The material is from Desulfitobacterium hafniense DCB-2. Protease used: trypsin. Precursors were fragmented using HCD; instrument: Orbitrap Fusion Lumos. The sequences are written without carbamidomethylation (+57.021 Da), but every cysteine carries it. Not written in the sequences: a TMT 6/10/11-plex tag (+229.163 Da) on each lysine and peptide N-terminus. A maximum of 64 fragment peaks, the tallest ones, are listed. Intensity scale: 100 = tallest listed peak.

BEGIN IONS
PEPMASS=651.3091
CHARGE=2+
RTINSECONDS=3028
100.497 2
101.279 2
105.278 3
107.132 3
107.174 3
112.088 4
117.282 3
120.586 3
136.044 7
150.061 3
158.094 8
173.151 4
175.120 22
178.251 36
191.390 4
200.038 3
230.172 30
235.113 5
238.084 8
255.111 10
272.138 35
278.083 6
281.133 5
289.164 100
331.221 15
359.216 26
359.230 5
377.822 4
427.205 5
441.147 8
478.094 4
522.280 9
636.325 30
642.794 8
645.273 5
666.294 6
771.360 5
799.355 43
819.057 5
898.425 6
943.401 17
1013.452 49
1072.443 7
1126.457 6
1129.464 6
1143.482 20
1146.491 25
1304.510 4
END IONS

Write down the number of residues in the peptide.
8 residues long.

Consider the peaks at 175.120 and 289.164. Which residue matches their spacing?
Observed 114.044, residue mass 114.043, matched to asparagine (N).

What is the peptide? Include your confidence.
EYNM[Dioxidation]VDNR (highly likely)

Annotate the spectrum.
mz,ion
175.120,y1+
289.164,y2+
666.294,y5+
943.401,y7+
359.216,b1+
522.280,b2+
636.325,b3+
799.355,b4+
898.425,b5+
1013.452,b6+
158.094,y1-NH3+
272.138,y2-NH3+
331.221,a1+
771.360,a4+
642.794,prec-NH3++
278.083,int(NM[Dioxidation])
441.147,int(YNM[Dioxidation])
112.088,imm(R-NH3)
230.172,cleaved tag

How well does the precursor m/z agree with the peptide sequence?
Computed m/z 651.3033, giving +8.9 ppm error.

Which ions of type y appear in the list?
y1, y2, y5 and y7.

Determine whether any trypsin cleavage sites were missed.
No.

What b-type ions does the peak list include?
b1, b2, b3, b4, b5 and b6.